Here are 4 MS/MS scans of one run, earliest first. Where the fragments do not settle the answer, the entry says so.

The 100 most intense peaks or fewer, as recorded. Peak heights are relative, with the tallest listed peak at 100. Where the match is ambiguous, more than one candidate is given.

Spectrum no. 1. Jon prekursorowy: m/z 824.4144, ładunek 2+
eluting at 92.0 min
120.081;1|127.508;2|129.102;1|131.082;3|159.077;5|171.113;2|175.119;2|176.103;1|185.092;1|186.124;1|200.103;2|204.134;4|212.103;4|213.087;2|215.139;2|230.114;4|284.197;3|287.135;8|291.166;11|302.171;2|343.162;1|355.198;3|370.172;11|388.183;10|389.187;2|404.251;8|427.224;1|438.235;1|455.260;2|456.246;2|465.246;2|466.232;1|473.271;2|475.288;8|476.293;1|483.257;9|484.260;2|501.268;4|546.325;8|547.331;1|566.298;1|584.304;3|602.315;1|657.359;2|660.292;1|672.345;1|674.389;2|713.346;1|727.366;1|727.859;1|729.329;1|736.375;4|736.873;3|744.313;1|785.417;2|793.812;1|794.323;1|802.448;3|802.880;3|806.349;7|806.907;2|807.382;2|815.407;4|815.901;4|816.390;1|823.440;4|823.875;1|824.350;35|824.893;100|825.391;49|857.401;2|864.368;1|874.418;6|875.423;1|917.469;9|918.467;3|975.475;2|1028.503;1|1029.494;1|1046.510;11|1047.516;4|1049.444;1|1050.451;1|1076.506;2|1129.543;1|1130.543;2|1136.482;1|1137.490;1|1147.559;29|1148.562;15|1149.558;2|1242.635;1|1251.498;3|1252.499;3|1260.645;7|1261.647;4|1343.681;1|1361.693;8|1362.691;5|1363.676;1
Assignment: unknown
Measured neutral mass: 1646.814 Da

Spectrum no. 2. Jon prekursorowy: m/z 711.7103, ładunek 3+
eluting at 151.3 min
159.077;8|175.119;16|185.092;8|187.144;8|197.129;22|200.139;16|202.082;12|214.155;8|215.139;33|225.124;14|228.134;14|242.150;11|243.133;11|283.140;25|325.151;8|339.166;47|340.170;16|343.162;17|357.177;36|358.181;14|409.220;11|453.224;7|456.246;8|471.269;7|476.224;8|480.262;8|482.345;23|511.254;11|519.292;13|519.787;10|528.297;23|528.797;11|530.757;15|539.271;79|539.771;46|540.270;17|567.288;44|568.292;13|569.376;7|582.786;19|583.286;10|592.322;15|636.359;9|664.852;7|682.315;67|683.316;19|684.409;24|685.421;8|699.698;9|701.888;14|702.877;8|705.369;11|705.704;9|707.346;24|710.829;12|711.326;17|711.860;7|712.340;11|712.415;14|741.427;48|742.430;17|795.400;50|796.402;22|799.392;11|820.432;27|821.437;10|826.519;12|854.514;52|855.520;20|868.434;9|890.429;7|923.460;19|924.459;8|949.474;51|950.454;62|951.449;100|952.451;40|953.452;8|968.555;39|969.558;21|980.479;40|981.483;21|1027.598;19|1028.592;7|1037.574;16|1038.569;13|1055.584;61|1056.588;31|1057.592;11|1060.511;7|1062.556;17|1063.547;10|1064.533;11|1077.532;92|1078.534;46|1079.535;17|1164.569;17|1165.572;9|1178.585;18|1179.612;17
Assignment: RLLVSN(deam)GLNSPGQLDSASFR via the M+1 peak
P(correct): 90%
Measured neutral mass: 2132.109 Da (M+1 peak) | Order not fixed by the main ion series: R1-V4, S18-F19
Assigned peaks: 159.077 internal-SA, 175.119 y1, 185.092 internal-SP, 200.139 internal-LN-CO, 202.082 internal-NS, 214.155 internal-QL-CO, 228.134 internal-LN, 242.150 internal-QL, 283.140 internal-PGQ, 357.177 internal-QLD, 358.181 internal-QLD isotope, 409.220 y3, 453.224 y8-H2O++, 480.262 y4, 482.345 b4, 511.254 internal-PGQLD, 519.292 b10-H2O++, 519.787 b10-NH3++, 528.297 b10++, 528.797 b10++ isotope, 530.757 y10-NH3++, 539.271 y10++, 539.771 y10++ isotope, 540.270 y10++ 2nd isotope, 567.288 y5, 568.292 y5 isotope, 569.376 b5, 582.786 y11++, 583.286 y11++ isotope, 682.315 y6, 683.316 y6 isotope, 684.409 b6, 705.369 prec-H2O+++, 705.704 prec-H2O+++ isotope, 741.427 b7, 742.430 b7 isotope, 795.400 y7, 796.402 y7 isotope, 826.519 a8, 854.514 b8, 855.520 b8 isotope, 923.460 y8, 924.459 y8 isotope, 968.555 b9, 969.558 b9 isotope, 980.479 y9, 981.483 y9 isotope, 1037.574 b10-H2O, 1038.569 b10-H2O isotope, 1055.584 b10, 1056.588 b10 isotope, 1057.592 b10 2nd isotope, 1060.511 y10-NH3, 1077.532 y10, 1078.534 y10 isotope, 1079.535 y10 2nd isotope, 1164.569 y11, 1165.572 y11 isotope

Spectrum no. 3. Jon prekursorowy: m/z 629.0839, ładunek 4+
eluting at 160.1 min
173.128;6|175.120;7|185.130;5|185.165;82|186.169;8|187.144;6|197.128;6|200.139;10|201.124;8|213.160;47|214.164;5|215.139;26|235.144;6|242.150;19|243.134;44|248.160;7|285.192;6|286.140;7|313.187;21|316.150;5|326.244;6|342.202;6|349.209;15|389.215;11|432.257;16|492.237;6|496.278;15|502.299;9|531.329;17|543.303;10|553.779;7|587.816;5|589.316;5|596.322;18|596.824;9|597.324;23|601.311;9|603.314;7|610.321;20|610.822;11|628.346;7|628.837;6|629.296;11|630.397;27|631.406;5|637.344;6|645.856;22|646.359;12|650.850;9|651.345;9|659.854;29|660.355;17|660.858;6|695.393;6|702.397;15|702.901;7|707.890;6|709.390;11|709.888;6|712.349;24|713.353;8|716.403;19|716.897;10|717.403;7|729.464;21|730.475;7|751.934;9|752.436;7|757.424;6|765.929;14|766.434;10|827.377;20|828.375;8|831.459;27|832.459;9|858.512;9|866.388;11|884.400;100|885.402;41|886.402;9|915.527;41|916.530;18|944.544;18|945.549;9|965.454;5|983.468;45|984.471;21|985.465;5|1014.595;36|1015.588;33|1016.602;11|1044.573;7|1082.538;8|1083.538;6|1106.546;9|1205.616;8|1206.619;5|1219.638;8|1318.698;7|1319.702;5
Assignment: LVLSDFNK(cam)KDTLVVGDDTFTTK
P(correct): 25%
Close rivals: LVLSDFNKK(cam)DTLVVGDDTFTTK (25%); LVLSD(cam)FNKKDTLVVGDDTFTTK (10%); LVLSDFNKKD(cam)TLVVGDDTFTTK (5%)
Localization is not certain.
Measured neutral mass: 2512.306 Da
Assigned peaks (best match): 173.128 internal-LS-CO, 185.165 a2, 186.169 a2 isotope, 187.144 internal-TL-CO, 197.128 internal-TL-H2O, 201.124 internal-LS, 213.160 b2, 214.164 b2 isotope, 215.139 internal-TL, 248.160 y2, 316.150 internal-LSD, 326.244 b3, 349.209 y3, 492.237 y9++, 496.278 y4, 543.303 b9-NH3++, 597.324 y5, 650.850 b11-H2O++, 651.345 b11-NH3++, 659.854 b11++, 660.355 b11++ isotope, 660.858 b11++ 2nd isotope, 707.890 b12-NH3++, 712.349 y6, 713.353 y6 isotope, 716.403 b12++, 757.424 b13-NH3++, 765.929 b13++, 766.434 b13++ isotope, 827.377 y7, 828.375 y7 isotope, 866.388 y8-H2O, 884.400 y8, 885.402 y8 isotope, 886.402 y8 2nd isotope, 965.454 y9-H2O, 983.468 y9, 984.471 y9 isotope, 1082.538 y10, 1083.538 y10 isotope, 1318.698 b11, 1319.702 b11 isotope

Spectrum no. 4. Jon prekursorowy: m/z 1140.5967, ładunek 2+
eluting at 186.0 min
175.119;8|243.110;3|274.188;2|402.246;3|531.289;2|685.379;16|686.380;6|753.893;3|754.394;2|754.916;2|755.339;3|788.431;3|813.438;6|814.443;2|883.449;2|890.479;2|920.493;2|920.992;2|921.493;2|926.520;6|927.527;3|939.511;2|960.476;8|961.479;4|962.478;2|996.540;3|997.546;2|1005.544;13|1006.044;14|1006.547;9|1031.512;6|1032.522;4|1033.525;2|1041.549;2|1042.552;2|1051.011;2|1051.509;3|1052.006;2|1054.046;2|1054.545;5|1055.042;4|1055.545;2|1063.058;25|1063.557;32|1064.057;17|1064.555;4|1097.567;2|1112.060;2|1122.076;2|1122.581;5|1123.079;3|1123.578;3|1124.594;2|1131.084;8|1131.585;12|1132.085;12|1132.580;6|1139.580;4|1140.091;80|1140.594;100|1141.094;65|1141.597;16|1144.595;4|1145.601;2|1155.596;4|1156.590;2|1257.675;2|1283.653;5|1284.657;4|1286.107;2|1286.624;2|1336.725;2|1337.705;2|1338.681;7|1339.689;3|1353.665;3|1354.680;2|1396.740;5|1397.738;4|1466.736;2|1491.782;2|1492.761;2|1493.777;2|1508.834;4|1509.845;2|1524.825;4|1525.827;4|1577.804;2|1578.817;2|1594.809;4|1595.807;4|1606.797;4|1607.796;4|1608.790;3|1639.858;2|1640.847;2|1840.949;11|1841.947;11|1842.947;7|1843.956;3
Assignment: GPN(deam)GLSLDKLQNDIQPWQVR via the M+1 peak
P(correct): 90%
Measured neutral mass: 2279.179 Da (M+1 peak) | Order not fixed by the main ion series: G1-P2, G4-L5, S6-L7, P16-W17
Assigned peaks: 175.119 y1, 243.110 internal-QN, 274.188 y2, 402.246 y3, 685.379 y5, 686.380 y5 isotope, 813.438 y6, 814.443 y6 isotope, 883.449 b9, 920.493 y15++, 920.992 y15++ isotope, 921.493 y15++ 2nd isotope, 926.520 y7, 927.527 y7 isotope, 996.540 b10, 997.546 b10 isotope, 1005.544 y17++, 1006.044 y17++ isotope, 1006.547 y17++ 2nd isotope, 1041.549 y8, 1042.552 y8 isotope, 1054.046 y18-H2O++, 1054.545 y18-NH3++, 1055.042 y18-NH3++ isotope, 1055.545 y18-NH3++ 2nd isotope, 1063.058 y18++, 1063.557 y18++ isotope, 1064.057 y18++ 2nd isotope, 1064.555 y18++ 3rd isotope, 1131.084 prec-H2O++, 1131.585 prec-NH3++, 1132.085 prec-NH3++ isotope, 1132.580 prec-NH3++ 2nd isotope, 1140.091 prec++, 1140.594 prec++ isotope, 1141.094 prec++ 2nd isotope, 1141.597 prec++ 3rd isotope, 1155.596 y9, 1156.590 y9 isotope, 1283.653 y10, 1284.657 y10 isotope, 1353.665 b13, 1354.680 b13 isotope, 1396.740 y11, 1397.738 y11 isotope, 1524.825 y12, 1525.827 y12 isotope, 1594.809 b15, 1595.807 b15 isotope, 1639.858 y13

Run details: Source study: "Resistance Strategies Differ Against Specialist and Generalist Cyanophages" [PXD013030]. Recorded for this sample: organism: Synechococcus; treatment: cyanophage infection. Proteolysis was carried out with trypsin. Tandem mass spectra were obtained on Q Exactive by means of HCD fragmentation.